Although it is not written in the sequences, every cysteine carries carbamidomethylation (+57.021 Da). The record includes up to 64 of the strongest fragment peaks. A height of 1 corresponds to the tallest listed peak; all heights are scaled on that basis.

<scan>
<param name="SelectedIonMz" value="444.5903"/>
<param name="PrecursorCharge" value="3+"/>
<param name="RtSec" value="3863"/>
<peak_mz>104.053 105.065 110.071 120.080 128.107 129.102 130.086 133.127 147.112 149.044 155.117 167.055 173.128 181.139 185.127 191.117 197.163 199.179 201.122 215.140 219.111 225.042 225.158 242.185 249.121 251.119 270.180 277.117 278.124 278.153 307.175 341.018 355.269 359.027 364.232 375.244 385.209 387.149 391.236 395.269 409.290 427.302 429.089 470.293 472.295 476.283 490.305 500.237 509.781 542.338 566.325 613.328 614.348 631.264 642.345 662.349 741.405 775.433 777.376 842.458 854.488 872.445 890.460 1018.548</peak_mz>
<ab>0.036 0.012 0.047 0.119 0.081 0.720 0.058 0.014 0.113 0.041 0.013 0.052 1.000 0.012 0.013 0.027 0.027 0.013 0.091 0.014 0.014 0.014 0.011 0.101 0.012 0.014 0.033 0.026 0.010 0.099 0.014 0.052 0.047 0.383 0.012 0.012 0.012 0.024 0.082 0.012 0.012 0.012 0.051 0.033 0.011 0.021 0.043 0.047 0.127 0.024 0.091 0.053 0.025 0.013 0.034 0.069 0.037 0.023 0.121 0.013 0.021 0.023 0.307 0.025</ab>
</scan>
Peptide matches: {"SILKLDGDVLMK": 0.99}
Molecular formula: C59H106N14O18S; Intensity explained: 69%; Cleavages seen: 9 of 11; Species: Homo sapiens; Neutral mass: 1330.749 Da
Annotated peaks: immonium M at 104.05 | y1-H2O at 129.10 | y1-NH3 at 130.09 | y1 at 147.11 | a2 at 173.13 | b2 at 201.12 | internal-LK at 242.19 | y2 at 278.15 | internal-ILK at 355.27 | internal-GDVL at 385.21 | internal-DGDV at 387.15 | y3 at 391.24 | internal-LKLD at 470.29 | y4-H2O at 472.30 | y4 at 490.31 | y9 2+ at 509.78 | y10 2+ at 566.33 | y11-NH3 2+ at 614.35 | y6 at 662.35 | y7 at 777.38 | b8 at 842.46 | y8-H2O at 872.45 | y8 at 890.46 | y9 at 1018.55

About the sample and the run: The sample comes from Homo sapiens. Recorded for this sample: extract: whole proteome; method: triplex SILAC (light/medium/heavy), basic reversed-phase fractionation, Q Exactive; silac mix: light lenalidomide 1 uM, medium lenalidomide 10 uM, heavy DMSO; fraction: 13. The protease here was trypsin. Ion dissociation was performed by HCD.